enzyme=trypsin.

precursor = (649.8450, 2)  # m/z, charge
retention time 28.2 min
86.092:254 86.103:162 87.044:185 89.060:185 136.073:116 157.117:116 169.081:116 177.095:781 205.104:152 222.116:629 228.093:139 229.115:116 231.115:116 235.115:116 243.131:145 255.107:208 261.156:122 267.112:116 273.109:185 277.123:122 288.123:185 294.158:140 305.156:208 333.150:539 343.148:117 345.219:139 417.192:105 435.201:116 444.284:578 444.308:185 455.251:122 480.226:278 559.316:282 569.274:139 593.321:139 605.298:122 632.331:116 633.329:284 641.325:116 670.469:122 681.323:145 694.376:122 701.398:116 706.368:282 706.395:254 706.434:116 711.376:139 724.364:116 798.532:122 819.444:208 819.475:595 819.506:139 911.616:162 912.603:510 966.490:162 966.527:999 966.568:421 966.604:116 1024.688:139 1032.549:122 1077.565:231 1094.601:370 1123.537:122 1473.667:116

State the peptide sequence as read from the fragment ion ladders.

At charge 2+, a precursor m/z of 649.8450 gives a neutral mass of 1297.675 Da.

The y ladder begins at 19.018 (water plus a proton) and is read from the C-terminus:
y(n) 345.219: +326.201 = an unread stretch
y(n) 444.284: +99.065 = V
y(n) 559.316: +115.032 = D
y(n) 706.395: +147.079 = F
y(n) 819.475: +113.080 = L/I
y(n) 966.527: +147.052 = F
y(n) 1094.601: +128.074 = Q
Last y ion to whole peptide (MH+): 204.08 = F with the terminal +57.02

b series, read from the N-terminus, beginning at a proton (1.007):
b1 205.104: +204.097 = F with the terminal +57.02
b2 333.150: +128.046 = Q
b3 480.226: +147.076 = F
b4 593.321: +113.095 = L/I

Sequence with mass gaps: (cam)-FQFLFDV[gap 326.201]. Any L could be I.

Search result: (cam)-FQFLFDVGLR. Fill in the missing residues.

326.201 = GLR (calculated 326.207)
Total: 1297.682 Da calculated, 1297.675 Da from the precursor.

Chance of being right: 90%
Peak assignments: 177.095 is a1 | 205.104 is b1 | 261.156 is internal FL | 305.156 is a2 | 333.150 is b2 | 345.219 is y3 | 444.284 is y4 | 480.226 is b3 | 559.316 is y5 | 593.321 is b4 | 641.325 is prec-NH3++ | 706.395 is y6 | 819.475 is y7 | 966.527 is y8 | 1077.565 is y9-NH3 | 1094.601 is y9